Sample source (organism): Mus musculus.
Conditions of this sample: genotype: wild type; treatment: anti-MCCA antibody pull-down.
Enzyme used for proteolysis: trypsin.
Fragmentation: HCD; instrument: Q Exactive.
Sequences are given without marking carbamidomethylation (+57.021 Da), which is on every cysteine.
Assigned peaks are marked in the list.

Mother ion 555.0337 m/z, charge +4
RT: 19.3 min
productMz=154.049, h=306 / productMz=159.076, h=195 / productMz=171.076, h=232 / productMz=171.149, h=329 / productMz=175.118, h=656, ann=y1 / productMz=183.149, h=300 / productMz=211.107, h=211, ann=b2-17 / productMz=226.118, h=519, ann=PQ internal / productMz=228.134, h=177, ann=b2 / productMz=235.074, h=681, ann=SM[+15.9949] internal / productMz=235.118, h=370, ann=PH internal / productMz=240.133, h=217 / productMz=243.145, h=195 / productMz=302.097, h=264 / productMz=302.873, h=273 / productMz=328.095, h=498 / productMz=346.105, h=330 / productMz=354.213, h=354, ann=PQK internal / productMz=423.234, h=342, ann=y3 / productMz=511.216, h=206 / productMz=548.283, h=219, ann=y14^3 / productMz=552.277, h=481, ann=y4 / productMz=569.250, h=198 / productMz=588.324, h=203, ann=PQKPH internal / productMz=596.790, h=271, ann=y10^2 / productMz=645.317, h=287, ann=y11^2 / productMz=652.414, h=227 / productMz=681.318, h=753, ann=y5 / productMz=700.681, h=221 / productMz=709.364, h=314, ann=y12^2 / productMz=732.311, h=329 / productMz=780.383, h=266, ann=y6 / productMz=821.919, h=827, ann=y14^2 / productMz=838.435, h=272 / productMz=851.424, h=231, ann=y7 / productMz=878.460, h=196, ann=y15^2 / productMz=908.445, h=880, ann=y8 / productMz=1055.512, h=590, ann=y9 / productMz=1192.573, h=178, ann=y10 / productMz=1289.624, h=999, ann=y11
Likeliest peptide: VQSM[+15.9949]LPQKPHFGAVEETFR 0.99
Backbone bonds with an ion: 14 of 18; Protein: Hydroxysteroid dehydrogenase-like protein 2 (Hsdl2, Q2TPA8); Termini: one end was not made by the enzyme; Order taken from the database: V1-Q2, S3-M4, P6-Q7, T17-F18